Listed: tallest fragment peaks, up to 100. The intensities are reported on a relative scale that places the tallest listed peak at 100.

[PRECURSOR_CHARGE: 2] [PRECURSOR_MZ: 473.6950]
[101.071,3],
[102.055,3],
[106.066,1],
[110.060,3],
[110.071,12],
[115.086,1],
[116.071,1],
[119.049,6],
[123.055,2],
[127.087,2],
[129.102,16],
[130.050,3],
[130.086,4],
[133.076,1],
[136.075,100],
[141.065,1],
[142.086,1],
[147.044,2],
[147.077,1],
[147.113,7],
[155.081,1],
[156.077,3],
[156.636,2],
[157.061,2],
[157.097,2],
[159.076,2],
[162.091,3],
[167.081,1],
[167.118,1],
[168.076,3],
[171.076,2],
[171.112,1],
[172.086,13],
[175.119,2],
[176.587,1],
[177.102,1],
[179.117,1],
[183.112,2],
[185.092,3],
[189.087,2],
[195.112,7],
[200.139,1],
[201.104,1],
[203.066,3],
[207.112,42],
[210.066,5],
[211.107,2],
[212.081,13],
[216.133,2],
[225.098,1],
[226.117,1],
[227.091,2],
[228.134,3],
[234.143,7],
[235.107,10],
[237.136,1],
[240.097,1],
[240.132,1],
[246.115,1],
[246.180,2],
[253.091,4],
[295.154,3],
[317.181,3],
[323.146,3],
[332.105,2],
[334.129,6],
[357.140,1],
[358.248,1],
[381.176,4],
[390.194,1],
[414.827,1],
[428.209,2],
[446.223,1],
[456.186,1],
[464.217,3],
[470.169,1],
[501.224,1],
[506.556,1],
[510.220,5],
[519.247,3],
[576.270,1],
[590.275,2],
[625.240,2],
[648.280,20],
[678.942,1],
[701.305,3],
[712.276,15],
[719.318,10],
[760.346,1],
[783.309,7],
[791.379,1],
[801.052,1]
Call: YASDEM[+15.9949]SK [99%]
Precursor error: +0.5 ppm
Explained intensity: 60%
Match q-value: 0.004
Order not shown by the fragments: none
Peak annotations: 136.075 is immonium Y | 207.112 is a2 | 648.280 is y6-CH4SO | 129.102 is y1-H2O | 712.276 is y6 | 235.107 is b2 | 719.318 is y7-CH4SO | 783.309 is y7 | 147.113 is y1 | 234.143 is y2 | 510.220 is y4 | 381.176 is y3 | 130.086 is y1-NH3 | 102.055 is immonium E | 317.181 is y3-CH4SO | 203.066 is int(SD) | 159.076 is int(AS) | 216.133 is y2-H2O | 625.240 is y5 | 332.105 is int(SDE) | 446.223 is y4-CH4SO | 141.065 is int(AS-H2O)

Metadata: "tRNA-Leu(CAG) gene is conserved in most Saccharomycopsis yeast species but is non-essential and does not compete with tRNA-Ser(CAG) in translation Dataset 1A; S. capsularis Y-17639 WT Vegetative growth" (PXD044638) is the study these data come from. The sample is from Saccharomycopsis capsularis. The study tests whether the conserved tRNA-Leu(CAG) gene in Saccharomycopsis yeasts leads to leucine translation of CUG codons, which are normally read as serine. This dataset holds proteomics of wild-type S. capsularis grown vegetatively on YPD agar, measured as whole cell lysates or pseudo-fractions. The proteins were cleaved with trypsin. Instrument | Q Exactive. The peak lists were processed by MaxQuant, which moves fragments of known charge to their 1+ m/z.